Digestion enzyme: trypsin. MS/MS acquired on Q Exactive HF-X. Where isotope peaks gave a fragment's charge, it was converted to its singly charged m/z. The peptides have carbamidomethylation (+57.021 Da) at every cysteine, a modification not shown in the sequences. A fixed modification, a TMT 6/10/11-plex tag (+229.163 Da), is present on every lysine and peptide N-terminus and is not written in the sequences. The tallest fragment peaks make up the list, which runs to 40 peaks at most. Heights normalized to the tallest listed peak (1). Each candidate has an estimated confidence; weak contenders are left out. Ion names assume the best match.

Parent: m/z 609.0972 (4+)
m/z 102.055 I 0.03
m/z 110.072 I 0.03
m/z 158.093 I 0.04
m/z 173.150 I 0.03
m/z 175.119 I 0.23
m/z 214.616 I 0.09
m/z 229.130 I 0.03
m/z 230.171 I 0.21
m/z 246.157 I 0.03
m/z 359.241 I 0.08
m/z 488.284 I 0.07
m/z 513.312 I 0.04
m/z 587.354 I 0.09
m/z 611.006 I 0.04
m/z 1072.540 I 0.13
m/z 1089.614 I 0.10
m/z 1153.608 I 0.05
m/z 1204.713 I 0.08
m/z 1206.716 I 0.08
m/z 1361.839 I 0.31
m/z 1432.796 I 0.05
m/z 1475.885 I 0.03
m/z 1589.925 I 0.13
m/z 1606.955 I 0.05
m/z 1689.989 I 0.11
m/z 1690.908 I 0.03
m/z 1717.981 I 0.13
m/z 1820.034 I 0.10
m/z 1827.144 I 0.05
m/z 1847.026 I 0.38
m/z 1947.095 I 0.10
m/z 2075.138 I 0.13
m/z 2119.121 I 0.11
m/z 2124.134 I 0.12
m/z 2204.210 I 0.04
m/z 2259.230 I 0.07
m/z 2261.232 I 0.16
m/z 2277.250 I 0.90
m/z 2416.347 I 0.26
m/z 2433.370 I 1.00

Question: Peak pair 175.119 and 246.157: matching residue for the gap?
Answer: Observed 71.038, residue mass 71.037, matched to alanine (A).

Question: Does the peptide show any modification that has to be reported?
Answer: No modifications to list.

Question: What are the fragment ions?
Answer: 102.055: imm(E), 158.093: y1-NH3, 175.119: y1, 229.130: y2-NH3, 230.171: intact tag, 246.157: y2, 359.241: y3, 488.284: y4, 587.354: y5, 1072.540: y10, 1361.839: b6, 1475.885: b8, 1589.925: b9, 1689.989: a10, 1717.981: b10, 1847.026: b11, 2075.138: b13, 2433.370: precursor

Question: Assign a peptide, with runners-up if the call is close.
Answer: TKSNKDGGNQEVEIAR
Conf.: 0.99
Alternative assignments: none in contention